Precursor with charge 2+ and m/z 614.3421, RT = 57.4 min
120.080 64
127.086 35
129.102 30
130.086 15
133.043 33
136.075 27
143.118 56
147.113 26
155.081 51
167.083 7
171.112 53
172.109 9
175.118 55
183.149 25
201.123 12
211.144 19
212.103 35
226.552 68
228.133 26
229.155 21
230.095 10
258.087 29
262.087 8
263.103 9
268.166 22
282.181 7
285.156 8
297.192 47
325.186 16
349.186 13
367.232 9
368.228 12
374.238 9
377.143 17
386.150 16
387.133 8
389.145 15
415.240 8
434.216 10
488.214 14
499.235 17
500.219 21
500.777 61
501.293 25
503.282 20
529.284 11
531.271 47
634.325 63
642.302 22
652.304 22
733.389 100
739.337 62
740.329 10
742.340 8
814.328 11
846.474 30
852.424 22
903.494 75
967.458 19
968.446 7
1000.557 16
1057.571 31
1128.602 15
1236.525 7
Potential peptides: {"VAGPGLVMEQVK": "confident, 99%"}
Elemental formula: C54H94N14O16S
Precursor mass error: +0.3 ppm
Matched intensity: 49%
Bond coverage: 10 of 11
Protein match: L-threonine 3-dehydrogenase (CBS1_05695, A0ABX5QUQ6)
Position in protein: 8-19
Species: Fervidobacterium changbaicum
Peak assignments:
120.080 64 none
127.086 35 none
129.102 30 y1-H2O
130.086 15 y1-NH3
133.043 33 none
136.075 27 none
143.118 56 a2
147.113 26 y1
155.081 51 none
167.083 7 none
171.112 53 b2
172.109 9 none
175.118 55 none
183.149 25 none
201.123 12 none
211.144 19 none
212.103 35 internal GPG
226.552 68 none
228.133 26 b3
229.155 21 y2-NH3
230.095 10 none
258.087 29 none
262.087 8 none
263.103 9 none
268.166 22 internal PGL
282.181 7 none
285.156 8 none
297.192 47 a4
325.186 16 b4
349.186 13 none
367.232 9 internal PGLV
368.228 12 none
374.238 9 y3
377.143 17 none
386.150 16 none
387.133 8 none
389.145 15 internal MEQ
415.240 8 none
434.216 10 none
488.214 14 internal VMEQ
499.235 17 none
500.219 21 none
500.777 61 y9^2
501.293 25 none
503.282 20 y4
529.284 11 y10^2
531.271 47 none
634.325 63 y5
642.302 22 none
652.304 22 none
733.389 100 y6
739.337 62 none
740.329 10 none
742.340 8 none
814.328 11 none
846.474 30 y7
852.424 22 none
903.494 75 y8
967.458 19 none
968.446 7 none
1000.557 16 y9
1057.571 31 y10
1128.602 15 y11
1236.525 7 none

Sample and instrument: The material is from Fervidobacterium changbaicum. Experimental condition: strain: CBS-1; genome: CP026721. Proteolysis: trypsin. Data acquired on Orbitrap Exploris 480.